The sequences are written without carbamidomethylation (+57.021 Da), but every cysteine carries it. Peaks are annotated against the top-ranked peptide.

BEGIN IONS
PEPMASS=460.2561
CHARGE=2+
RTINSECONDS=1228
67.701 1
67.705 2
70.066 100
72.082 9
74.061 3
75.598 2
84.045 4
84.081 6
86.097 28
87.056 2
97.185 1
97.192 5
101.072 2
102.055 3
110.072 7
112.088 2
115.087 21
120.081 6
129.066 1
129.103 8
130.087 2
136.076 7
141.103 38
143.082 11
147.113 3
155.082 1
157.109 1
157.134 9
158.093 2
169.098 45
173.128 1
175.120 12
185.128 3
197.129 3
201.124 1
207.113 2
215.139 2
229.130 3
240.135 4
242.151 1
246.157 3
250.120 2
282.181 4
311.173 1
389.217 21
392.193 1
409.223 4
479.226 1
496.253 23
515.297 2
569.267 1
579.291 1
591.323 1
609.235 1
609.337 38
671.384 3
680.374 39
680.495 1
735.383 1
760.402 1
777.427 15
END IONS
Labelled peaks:
- 70.07: P immonium
- 86.10: L/I immonium
- 112.09: R-NH3 immonium
- 115.09: a2
- 136.08: Y immonium
- 141.10: int. AP-CO
- 143.08: b2
- 157.11: y1-H2O
- 157.13: int. AL-CO
- 158.09: y1-NH3
- 169.10: int. AP
- 173.13: int. LS-CO
- 175.12: y1
- 185.13: int. AL
- 201.12: int. LS
- 229.13: y2-NH3
- 240.14: b3
- 246.16: y2
- 282.18: int. PAL
- 311.17: b4
- 389.22: y7^2
- 392.19: y3-NH3
- 409.22: y3
- 479.23: y4-NH3
- 496.25: y4
- 591.32: y5-H2O
- 609.34: y5
- 680.37: y6
- 760.40: y7-NH3
- 777.43: y7
Proposed peptide: AAPALSYAR
Conf.: high
Formula: C41H66N12O12
Calculated mass: 918.4923 Da
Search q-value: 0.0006
Observed mass: 918.498 Da
Termini: one end was not made by the enzyme

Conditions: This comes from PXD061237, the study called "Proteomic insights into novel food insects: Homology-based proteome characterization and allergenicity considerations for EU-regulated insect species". The sample: material: dried whole insect powder. The protease used was trypsin. Mass spectrometer: Q Exactive HF.